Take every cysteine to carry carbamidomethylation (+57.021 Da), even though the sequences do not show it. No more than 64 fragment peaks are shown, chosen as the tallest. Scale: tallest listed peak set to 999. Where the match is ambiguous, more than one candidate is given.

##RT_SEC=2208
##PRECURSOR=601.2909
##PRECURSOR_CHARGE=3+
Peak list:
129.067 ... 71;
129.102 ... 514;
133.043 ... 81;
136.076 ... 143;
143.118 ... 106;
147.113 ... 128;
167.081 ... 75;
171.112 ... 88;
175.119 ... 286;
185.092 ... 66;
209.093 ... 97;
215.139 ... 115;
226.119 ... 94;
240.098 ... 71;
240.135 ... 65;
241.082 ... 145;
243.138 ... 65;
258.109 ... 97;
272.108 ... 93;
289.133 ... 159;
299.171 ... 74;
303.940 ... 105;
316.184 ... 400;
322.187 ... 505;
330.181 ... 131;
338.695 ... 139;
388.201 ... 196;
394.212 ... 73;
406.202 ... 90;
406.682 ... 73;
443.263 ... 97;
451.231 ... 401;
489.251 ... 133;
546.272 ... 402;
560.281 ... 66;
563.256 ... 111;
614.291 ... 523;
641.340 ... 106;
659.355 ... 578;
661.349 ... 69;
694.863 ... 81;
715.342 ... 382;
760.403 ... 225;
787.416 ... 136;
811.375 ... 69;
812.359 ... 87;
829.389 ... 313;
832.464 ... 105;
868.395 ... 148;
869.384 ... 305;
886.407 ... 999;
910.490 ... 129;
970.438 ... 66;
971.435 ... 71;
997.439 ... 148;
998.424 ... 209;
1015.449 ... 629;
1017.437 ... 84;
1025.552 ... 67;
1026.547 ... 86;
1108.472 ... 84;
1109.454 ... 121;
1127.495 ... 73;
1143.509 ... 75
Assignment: CKVTGLQEGNTYEFR
Certainty: 99%
Calculated monoisotopic mass: 1800.8465 Da | Matched intensity: 70% | Cleavages seen: 13 of 14 | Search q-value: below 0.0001 | Species: Mus musculus | Precursor neutral mass: 1800.851 Da
Matched peaks: 886.407 (y7+), 1015.449 (y8+), 659.355 (b6+), 614.291 (y4+), 322.187 (y2+), 546.272 (b5+), 451.231 (y3+), 715.342 (y5+), 829.389 (y6+), 869.384 (y7-NH3+), 175.119 (y1+), 998.424 (y8-NH3+), 388.201 (b3+), 289.133 (b2+), 868.395 (y7-H2O+), 997.439 (y8-H2O+), 136.076 (Y immonium), 787.416 (b7+), 489.251 (b4+), 330.181 (b6++), 563.256 (y9-H2O++), 641.340 (b6-H2O+), 143.118 (internal GL-CO), 258.109 (internal QE), 226.119 (y3++), 272.108 (b2-NH3+), 171.112 (internal GL), 812.359 (y6-NH3+), 133.043 (a1+), 1143.509 (y9+), 299.171 (internal GLQ), 394.212 (b7++), 406.682 (y6-NH3++), 240.098 (internal QE-H2O), 811.375 (y6-H2O+)

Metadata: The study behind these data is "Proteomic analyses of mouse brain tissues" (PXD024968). The analysed material came from Mus musculus. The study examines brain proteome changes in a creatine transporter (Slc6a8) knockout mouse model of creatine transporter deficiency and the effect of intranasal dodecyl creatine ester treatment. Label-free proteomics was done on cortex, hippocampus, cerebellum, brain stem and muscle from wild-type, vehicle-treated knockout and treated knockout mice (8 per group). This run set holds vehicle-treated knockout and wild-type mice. Cleavage enzyme: trypsin. Acquisition: HCD on Q Exactive HF.